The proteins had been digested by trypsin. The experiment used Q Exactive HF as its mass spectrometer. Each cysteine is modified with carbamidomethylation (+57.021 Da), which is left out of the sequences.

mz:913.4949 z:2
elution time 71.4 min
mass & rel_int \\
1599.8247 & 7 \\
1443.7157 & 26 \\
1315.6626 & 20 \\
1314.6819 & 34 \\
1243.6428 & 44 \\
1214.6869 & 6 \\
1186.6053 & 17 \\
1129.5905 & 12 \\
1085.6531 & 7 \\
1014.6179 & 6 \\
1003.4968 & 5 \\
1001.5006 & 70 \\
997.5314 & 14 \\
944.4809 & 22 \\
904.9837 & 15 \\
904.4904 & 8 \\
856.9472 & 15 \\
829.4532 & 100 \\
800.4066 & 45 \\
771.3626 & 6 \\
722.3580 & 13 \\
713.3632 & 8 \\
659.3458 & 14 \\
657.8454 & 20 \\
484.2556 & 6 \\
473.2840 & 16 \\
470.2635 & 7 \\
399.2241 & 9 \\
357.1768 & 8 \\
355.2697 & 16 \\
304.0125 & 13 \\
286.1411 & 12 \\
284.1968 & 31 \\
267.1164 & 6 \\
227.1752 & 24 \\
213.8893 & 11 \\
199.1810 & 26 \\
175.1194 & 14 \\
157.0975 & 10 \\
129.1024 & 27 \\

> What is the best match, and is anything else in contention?
LIGVEAGGKGN[Deamidated]GIGENAIR
ID confidence: almost certain, 99%

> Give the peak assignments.
129.1024  GV-CO internal
157.0975  GV internal
175.1194  y1
199.1810  a2
227.1752  b2
284.1968  b3
286.1411  GVE internal
357.1768  GVEA internal
399.2241  IGVE internal
473.2840  y4
657.8454  y14++
659.3458  y6
713.3632  y15-H2O++
722.3580  y15++
800.4066  y17++
829.4532  y8
856.9472  y18++
904.4904  prec-H2O++
904.9837  prec-NH3++
944.4809  y9
997.5314  b11
1001.5006  y10
1129.5905  y11
1186.6053  y12
1243.6428  y13
1314.6819  y14
1443.7157  y15
1599.8247  y17

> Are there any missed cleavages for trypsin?
Missed cleavages: 1; C-terminal to K9.